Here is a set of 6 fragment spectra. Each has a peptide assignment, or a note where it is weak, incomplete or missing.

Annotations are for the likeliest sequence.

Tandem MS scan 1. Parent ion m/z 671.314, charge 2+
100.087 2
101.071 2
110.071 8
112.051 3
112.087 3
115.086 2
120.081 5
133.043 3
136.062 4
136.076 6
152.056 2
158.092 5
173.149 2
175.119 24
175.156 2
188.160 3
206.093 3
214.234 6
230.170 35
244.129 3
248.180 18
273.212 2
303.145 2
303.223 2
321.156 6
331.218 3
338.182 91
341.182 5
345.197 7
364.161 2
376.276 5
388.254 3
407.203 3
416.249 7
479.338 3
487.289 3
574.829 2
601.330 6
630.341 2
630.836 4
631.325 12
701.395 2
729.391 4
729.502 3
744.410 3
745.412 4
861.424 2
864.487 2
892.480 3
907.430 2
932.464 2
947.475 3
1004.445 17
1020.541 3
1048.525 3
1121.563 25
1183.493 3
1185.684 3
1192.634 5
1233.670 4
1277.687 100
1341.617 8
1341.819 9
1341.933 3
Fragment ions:
| m/z | ion |
|---|---|
| 175.119 | y1 +R |
| 338.182 | y2 +Y |
| 416.249 | b1 +[TMT6plex]-W |
| 487.289 | b2 +A |
| 601.330 | b3 +N |
| 729.391 | b4 +Q |
| 1004.445 | b6 +C[Carbamidomethyl]N[Deamidated] |
| 158.092 | y1-NH3 |
| 321.156 | y2-NH3 |
| 388.254 | a1 |
| 701.395 | a4 |
| 1341.617 | p |
| 101.071 | immonium Q |
| 112.087 | immonium R-NH3 |
| 133.043 | immonium C(cam) |
| 136.076 | immonium Y |
| 230.170 | whole tag |
Putative peptide: [TMT6plex]-WANQC[Carbamidomethyl]N[Deamidated]YR (confident)
Molecular formula: C55[13C]4H85N16[15N]O17S | Precursor neutral mass: 1340.613 Da

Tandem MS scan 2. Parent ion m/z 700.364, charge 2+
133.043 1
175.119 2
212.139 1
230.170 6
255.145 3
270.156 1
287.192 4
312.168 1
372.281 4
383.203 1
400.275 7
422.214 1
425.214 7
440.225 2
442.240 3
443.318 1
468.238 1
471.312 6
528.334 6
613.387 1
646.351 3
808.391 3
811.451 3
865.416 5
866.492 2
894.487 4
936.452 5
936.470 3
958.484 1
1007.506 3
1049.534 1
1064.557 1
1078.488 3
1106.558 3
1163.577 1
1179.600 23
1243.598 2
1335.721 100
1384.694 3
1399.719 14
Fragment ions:
| m/z | ion |
|---|---|
| 175.119 | y1 +R |
| 442.240 | y4 +P[Oxidation]GP |
| 287.192 | b1 +[TMT6plex]-G |
| 400.275 | b2 +L |
| 471.312 | b3 +A |
| 528.334 | b4 +G |
| 811.451 | b7 +P[Oxidation]P[Oxidation]G |
| 958.484 | b8 +M[Oxidation] |
| 255.145 | y2-NH3 |
| 312.168 | y3-NH3 |
| 425.214 | y4-NH3 |
| 808.391 | y8-CH4SO |
| 865.416 | y9-CH4SO |
| 936.452 | y10-CH4SO |
| 1049.534 | y11-CH4SO |
| 894.487 | b8-CH4SO |
| 1064.557 | b10-CH4SO |
| 372.281 | a2 |
| 443.318 | a3 |
| 1399.719 | p |
| 230.170 | whole tag |
Putative peptide: [TMT6plex]-GLAGP[Oxidation]P[Oxidation]GM[Oxidation]P[Oxidation]GPR (likely)
Precursor neutral mass: 1398.713 Da

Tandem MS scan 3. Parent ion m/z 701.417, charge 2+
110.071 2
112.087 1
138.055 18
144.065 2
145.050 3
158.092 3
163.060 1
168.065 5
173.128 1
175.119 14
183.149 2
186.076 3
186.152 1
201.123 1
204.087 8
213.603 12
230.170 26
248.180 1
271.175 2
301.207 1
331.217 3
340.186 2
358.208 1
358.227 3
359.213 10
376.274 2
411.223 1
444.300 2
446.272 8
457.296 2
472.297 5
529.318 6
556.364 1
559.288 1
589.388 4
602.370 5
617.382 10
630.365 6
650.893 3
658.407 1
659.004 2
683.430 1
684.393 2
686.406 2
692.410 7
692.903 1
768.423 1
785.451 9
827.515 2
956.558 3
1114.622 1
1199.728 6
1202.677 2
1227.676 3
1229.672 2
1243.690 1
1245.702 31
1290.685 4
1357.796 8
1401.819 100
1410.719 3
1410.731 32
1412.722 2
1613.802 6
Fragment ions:
| m/z | ion |
|---|---|
| 175.119 | y1 +R |
| 446.272 | y4 +ASI |
| 785.451 | y7 +PIE |
| 1199.728 | y9 +GK[TMT6plex] |
| 650.893 | y10^2+ +T |
| 617.382 | b4 |
| 827.515 | b6 +PI |
| 956.558 | b7 +E |
| 1114.622 | b9 +AS |
| 158.092 | y1-NH3 |
| 271.175 | y2-NH3 |
| 358.208 | y3-NH3 |
| 768.423 | y7-NH3 |
| 589.388 | a4 |
| 692.410 | p-H2O^2+ |
| 692.903 | p-NH3^2+ |
| 1401.819 | p |
| 112.087 | immonium R-NH3 |
| 230.170 | whole tag |
Putative peptide: TTGK[TMT6plex]PIEASIR (confident)
Molecular formula: C58[13C]4H109N16[15N]O19 | Precursor neutral mass: 1400.819 Da

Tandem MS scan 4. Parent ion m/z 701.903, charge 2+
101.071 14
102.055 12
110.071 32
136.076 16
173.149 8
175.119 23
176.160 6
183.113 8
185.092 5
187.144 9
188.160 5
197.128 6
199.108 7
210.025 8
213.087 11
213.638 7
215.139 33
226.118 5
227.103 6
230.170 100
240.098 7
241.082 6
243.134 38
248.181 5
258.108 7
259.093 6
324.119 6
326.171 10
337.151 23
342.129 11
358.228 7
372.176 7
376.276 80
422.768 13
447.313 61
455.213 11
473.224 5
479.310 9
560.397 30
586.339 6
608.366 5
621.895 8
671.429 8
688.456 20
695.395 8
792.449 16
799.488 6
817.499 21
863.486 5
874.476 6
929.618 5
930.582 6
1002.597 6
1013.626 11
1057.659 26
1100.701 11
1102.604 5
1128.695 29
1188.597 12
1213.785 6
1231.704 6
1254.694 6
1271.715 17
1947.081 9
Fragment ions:
| m/z | ion |
|---|---|
| 376.276 | y1 +K[TMT6plex] |
| 447.313 | y2 +A |
| 560.397 | y3 +L |
| 688.456 | y4 +Q |
| 817.499 | y5 +E |
| 930.582 | y6 +L |
| 243.134 | b2 +LE |
| 372.176 | b3 +E |
| 473.224 | b4 +T |
| 671.429 | y4-NH3 |
| 799.488 | y5-H2O |
| 1013.626 | y7-H2O |
| 1271.715 | y9-H2O |
| 455.213 | b4-H2O |
| 215.139 | a2 |
| 101.071 | immonium Q |
| 102.055 | immonium E |
| 230.170 | whole tag |
Putative peptide: LEETLEQLAK[TMT6plex] (probable) or LEETIEQLAK[TMT6plex] (unlikely)
The sequence fits with Ile and with Leu.
Molecular formula: C59[13C]4H108N13[15N]O21 | Precursor neutral mass: 1401.791 Da

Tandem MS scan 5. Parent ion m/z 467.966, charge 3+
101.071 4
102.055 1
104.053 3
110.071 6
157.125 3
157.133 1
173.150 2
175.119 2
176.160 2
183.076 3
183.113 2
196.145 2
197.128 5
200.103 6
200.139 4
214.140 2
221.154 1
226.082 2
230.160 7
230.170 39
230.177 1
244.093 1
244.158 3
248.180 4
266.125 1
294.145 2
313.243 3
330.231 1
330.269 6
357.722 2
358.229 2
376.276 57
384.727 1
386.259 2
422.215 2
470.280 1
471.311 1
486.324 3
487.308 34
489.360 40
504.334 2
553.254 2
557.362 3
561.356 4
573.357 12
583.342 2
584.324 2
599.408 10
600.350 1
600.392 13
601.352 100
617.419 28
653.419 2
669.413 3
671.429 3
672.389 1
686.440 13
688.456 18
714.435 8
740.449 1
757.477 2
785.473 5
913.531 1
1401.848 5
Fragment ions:
| m/z | ion |
|---|---|
| 376.276 | y1 +K[TMT6plex] |
| 489.360 | y2 +L |
| 617.419 | y3 +Q |
| 688.456 | y4 +A |
| 487.308 | b2 +K[TMT6plex]E |
| 244.158 | b2^2+ |
| 601.352 | b3 +N |
| 714.435 | b4 +I |
| 357.722 | b4^2+ |
| 785.473 | b5 +A |
| 913.531 | b6 +Q |
| 599.408 | y3-H2O |
| 600.392 | y3-NH3 |
| 671.429 | y4-NH3 |
| 470.280 | b2-NH3 |
| 583.342 | b3-H2O |
| 584.324 | b3-NH3 |
| 384.727 | b5-NH3^2+ |
| 330.269 | a1 |
| 573.357 | a3 |
| 686.440 | a4 |
| 757.477 | a5 |
| 200.103 | internal AQ |
| 226.082 | internal EN-H2O |
| 244.093 | internal EN |
| 101.071 | immonium Q |
| 102.055 | immonium E |
| 230.170 | whole tag |
Putative peptide: K[TMT6plex]ENIAQLK[TMT6plex] (likely) or [TMT6plex]-KENIAQLK[TMT6plex] (unlikely)
The doubt is over which residue is modified.
Precursor neutral mass: 1400.876 Da

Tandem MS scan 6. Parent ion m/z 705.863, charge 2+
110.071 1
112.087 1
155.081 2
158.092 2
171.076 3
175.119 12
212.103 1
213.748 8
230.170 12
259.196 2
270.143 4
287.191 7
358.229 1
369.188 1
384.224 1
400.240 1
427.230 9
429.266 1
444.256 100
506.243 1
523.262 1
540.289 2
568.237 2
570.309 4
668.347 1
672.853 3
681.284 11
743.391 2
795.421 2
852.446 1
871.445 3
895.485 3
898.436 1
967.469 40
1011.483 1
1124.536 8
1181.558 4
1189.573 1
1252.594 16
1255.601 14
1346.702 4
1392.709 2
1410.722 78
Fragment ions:
| m/z | ion |
|---|---|
| 175.119 | y1 +R |
| 444.256 | y4 +P[Oxidation]GV |
| 898.436 | y9 |
| 1011.483 | y10 +P[Oxidation] |
| 506.243 | y10^2+ |
| 1124.536 | y11 +P[Oxidation] |
| 287.191 | b1 +[TMT6plex]-G |
| 400.240 | b2 +P[Oxidation] |
| 570.309 | b4 +P[Oxidation]G |
| 795.421 | b6 +PQ |
| 852.446 | b7 +G |
| 967.469 | b8 +D |
| 158.092 | y1-NH3 |
| 427.230 | y4-NH3 |
| 259.196 | a1 |
| 1410.722 | p |
| 155.081 | internal GP |
| 171.076 | internal P[Oxidation]G |
| 270.143 | internal P[Oxidation]GV |
| 568.237 | internal P[Oxidation]GPQGD |
| 112.087 | immonium R-NH3 |
| 230.170 | whole tag |
Putative peptide: [TMT6plex]-GP[Oxidation]P[Oxidation]GPQGDP[Oxidation]GVR (likely)
Precursor neutral mass: 1409.711 Da

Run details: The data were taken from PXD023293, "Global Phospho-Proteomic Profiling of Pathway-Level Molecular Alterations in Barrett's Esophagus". The specimen is from Homo sapiens. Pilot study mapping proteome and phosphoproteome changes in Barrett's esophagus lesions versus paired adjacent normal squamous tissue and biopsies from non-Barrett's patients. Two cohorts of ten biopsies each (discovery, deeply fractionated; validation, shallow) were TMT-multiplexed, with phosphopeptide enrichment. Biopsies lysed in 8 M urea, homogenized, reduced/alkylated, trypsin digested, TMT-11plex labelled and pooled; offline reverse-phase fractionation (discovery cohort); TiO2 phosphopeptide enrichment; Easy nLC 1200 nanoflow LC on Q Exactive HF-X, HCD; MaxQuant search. The digestion used trypsin. Run on Q Exactive HF-X. Processing: isotope clusters collapsed and converted to charge 1; other peaks left as measured.